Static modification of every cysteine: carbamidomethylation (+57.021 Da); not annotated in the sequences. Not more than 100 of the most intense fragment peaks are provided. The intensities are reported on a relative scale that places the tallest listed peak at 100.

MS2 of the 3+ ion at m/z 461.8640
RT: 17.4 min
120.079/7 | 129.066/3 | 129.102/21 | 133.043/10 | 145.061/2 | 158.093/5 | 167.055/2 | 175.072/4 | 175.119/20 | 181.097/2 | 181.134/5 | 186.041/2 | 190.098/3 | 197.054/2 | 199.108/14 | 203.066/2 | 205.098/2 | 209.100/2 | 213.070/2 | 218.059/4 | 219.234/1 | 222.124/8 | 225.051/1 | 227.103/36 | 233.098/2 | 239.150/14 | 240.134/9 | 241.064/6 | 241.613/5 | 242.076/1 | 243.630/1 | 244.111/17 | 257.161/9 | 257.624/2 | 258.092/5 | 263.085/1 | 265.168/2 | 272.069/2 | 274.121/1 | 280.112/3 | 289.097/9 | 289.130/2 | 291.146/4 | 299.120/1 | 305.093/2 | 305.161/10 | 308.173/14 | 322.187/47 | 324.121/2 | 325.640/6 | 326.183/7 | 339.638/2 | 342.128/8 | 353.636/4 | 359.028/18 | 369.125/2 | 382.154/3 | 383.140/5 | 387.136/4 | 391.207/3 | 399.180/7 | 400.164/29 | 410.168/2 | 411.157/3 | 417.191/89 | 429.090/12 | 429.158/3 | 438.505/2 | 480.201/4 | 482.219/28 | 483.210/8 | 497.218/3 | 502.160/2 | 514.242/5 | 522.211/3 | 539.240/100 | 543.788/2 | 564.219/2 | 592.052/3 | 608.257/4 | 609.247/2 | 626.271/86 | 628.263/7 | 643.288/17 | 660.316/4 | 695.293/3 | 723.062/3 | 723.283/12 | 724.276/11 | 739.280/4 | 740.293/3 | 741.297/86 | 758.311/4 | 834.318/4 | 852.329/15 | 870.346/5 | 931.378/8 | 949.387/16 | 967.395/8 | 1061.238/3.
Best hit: KQCPEN[Deamidated]SGCFR
Estimated confidence: high, 99%
PTMs: deamidation on N6
Elemental formula: C55H86N18O20S2
Share of listed intensity explained: 77%
Backbone bonds with an ion: 9 of 10
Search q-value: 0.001
Precursor neutral mass: 1382.570 Da
Order taken from the database: K1-Q2
Ions assigned:
mz,ion
120.079,b2-H2O²⁺
133.043,imm. C(cam)
145.061,SG internal
158.093,y1-NH3
175.072,N[Deamidated]S-CO internal
175.119,y1
199.108,PE-CO internal
203.066,N[Deamidated]S internal
209.100,b3²⁺
218.059,GC internal
227.103,PE internal
233.098,y3-NH3²⁺
239.150,b2-H2O
240.134,b2-NH3
241.613,y3²⁺
257.161,b2
257.624,b4²⁺
258.092,CP internal
289.097,QC internal
305.093,SGC internal
305.161,y2-NH3
322.187,y2
324.121,PEN[Deamidated]-H2O internal
342.128,PEN[Deamidated] internal
369.125,CPE-H2O internal
387.136,CPE internal
399.180,b3-H2O
400.164,b3-NH3
417.191,b3
429.158,PEN[Deamidated]S internal
482.219,y3
497.218,b4-NH3
502.160,CPEN[Deamidated] internal
514.242,b4
522.211,y4-NH3
539.240,y4
564.219,y9²⁺
608.257,y5-H2O
609.247,y5-NH3
626.271,y5
643.288,b5
723.283,y6-H2O
724.276,y6-NH3
741.297,y6
758.311,b6
852.329,y7-H2O
870.346,y7
949.387,y8-H2O
967.395,y8

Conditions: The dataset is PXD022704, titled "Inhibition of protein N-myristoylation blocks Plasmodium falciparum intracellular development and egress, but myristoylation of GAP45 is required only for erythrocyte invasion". The sample derives from Plasmodium falciparum 3D7. Saponin-lysed parasites; YnMyr-labelled proteins clicked to AzTB biotin, neutravidin-enriched, reduced, alkylated, on-bead trypsin digested, StageTip desalted; nanoLC C18 50 cm, Q Exactive DDA HCD, label-free quantification. Experimental condition: strain: 3D7; material: schizont-stage parasites (saponin-lysed infected erythrocytes); treatment: vehicle (DMSO); time: 11 hours labelling, 34 to 45 hours post-invasion; medium: RPMI 1640 with Albumax II; extract: YnMyr-labelled proteins, neutravidin enriched. Proteolytic enzyme: trypsin. Spectrometer: Q Exactive.